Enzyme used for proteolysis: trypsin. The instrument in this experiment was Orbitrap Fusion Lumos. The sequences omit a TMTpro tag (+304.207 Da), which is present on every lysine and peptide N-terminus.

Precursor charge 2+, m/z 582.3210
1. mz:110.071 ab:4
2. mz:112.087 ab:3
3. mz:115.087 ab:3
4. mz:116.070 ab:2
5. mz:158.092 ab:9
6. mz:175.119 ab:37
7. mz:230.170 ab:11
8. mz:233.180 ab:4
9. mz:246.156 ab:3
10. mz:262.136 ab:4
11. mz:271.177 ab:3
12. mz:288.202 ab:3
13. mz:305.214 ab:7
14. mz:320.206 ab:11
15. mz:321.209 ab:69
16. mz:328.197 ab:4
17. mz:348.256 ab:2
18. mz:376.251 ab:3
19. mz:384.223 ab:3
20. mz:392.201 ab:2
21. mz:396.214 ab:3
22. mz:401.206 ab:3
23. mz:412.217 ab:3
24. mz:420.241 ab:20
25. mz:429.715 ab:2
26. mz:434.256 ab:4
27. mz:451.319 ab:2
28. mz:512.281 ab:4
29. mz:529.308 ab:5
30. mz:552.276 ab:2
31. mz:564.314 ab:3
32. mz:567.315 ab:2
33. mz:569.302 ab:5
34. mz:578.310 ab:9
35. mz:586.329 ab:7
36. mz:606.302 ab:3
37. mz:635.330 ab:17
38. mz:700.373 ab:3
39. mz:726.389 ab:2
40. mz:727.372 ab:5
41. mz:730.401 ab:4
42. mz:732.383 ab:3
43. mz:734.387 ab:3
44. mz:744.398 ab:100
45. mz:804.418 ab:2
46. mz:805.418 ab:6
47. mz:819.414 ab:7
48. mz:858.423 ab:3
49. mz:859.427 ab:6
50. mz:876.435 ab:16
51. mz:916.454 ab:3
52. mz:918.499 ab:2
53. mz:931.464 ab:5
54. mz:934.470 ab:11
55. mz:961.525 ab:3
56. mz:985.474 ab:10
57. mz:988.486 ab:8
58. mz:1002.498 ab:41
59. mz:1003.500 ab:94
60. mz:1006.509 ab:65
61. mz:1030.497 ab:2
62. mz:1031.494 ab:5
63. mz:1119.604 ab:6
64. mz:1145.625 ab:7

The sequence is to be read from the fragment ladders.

The precursor, m/z 582.3210 with charge state 2+, has neutral mass 1162.627 Da.

y-ion series, C-terminus onward, starting at 19.018 (water plus a proton):
y1 175.119: +156.101 = R
y2 288.202: +113.083 = L/I
y? 529.308: +241.106 = an open gap
y? 586.329: +57.021 = G
y? 744.398: +158.069 = tentatively A + S, or G + T, order unknown
Intact peptide (MH+) less the final y ion: 419.24 = D with the terminal +304.21

The b-ion series, read from the N-terminus, with a start of 1.007 (one proton):
b1 420.241: +419.234 = D with the terminal +304.21
b3 578.310: +158.069 = tentatively A + S, or G + T, order unknown
b4 635.330: +57.020 = G
b5 732.383: +97.053 = P
b6 819.414: +87.031 = S
b7 876.435: +57.021 = G
Delta mass, final b ion to full peptide (MH+ minus water): 269.19 = tentatively L/I + R, order unknown

Reading, N- to C-terminus: D<158.069>GPSGLR (unresolved stretches are given as masses). L is written for L/I.

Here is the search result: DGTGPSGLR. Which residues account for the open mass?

158.069 = GT (calculated 158.069)
Peptide mass: 1162.627 Da (calculated).

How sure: very strong
Fragment annotation: 744.398 is y8, 175.119 is y1, 420.241 is b1, 635.330 is b4, 876.435 is b7, 158.092 is y1-NH3, 578.310 is b3, 305.214 is cleaved tag, 586.329 is y6, 819.414 is b6, 569.302 is y6-NH3, 529.308 is y5, 727.372 is y8-NH3, 328.197 is y3-NH3, 512.281 is y5-NH3, 732.383 is b5, 271.177 is y2-NH3, 288.202 is y2, 112.087 is Imm-R-NH3, 858.423 is b7-H2O, 726.389 is y8-H2O